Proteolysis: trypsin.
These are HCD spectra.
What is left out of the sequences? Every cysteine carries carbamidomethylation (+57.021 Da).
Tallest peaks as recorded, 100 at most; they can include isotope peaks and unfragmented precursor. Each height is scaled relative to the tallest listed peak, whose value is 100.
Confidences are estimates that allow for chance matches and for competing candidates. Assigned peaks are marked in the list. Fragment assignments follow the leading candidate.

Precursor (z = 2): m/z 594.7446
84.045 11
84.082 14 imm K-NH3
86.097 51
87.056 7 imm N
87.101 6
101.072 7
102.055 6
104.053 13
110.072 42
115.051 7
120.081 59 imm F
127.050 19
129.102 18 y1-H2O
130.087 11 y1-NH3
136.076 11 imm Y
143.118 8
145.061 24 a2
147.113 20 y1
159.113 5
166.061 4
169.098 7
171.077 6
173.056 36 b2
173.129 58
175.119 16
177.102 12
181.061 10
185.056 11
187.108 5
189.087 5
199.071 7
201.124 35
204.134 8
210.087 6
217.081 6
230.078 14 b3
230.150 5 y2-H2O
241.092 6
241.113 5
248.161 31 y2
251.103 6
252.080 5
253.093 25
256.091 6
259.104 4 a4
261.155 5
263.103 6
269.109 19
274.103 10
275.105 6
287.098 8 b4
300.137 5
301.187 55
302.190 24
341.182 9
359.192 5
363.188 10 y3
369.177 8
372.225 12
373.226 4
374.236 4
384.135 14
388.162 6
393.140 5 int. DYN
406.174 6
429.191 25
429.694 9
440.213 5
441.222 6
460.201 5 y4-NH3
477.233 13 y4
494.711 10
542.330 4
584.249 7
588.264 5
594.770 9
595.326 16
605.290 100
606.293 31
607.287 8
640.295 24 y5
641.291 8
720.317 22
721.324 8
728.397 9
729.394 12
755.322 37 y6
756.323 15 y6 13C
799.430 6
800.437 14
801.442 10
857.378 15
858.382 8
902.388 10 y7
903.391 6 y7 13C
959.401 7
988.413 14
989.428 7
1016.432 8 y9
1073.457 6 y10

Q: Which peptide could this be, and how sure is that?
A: N[Deamidated]GGGFDYNDTK
ID confidence: 99%

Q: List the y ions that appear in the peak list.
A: y1, y2, y3, y4, y5, y6, y7, y9 and y10.

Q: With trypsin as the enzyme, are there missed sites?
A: It has none.

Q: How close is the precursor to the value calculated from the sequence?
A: The deviation from the calculated m/z of 594.7438 is +1.3 ppm.